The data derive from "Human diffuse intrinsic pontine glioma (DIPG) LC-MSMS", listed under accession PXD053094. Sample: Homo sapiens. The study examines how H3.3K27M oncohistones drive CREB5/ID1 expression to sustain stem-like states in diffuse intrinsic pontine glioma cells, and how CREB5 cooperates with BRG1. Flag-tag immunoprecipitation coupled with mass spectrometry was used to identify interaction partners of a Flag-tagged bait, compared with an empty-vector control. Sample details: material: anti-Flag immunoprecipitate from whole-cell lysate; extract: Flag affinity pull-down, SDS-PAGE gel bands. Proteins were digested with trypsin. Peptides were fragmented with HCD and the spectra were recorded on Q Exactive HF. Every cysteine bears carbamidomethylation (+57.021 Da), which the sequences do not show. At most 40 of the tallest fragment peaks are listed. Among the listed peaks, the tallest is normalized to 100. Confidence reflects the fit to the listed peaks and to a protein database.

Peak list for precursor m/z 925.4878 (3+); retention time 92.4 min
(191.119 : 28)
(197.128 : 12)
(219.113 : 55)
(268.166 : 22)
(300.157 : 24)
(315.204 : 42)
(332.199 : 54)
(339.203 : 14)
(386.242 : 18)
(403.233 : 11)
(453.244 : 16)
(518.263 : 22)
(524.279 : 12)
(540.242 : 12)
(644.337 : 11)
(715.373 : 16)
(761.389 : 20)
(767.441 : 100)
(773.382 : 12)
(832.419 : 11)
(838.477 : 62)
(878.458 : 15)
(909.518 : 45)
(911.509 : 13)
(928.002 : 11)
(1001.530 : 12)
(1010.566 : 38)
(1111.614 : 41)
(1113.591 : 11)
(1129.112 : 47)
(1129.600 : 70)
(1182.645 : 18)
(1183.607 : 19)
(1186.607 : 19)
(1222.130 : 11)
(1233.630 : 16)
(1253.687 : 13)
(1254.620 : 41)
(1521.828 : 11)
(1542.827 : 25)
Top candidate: none found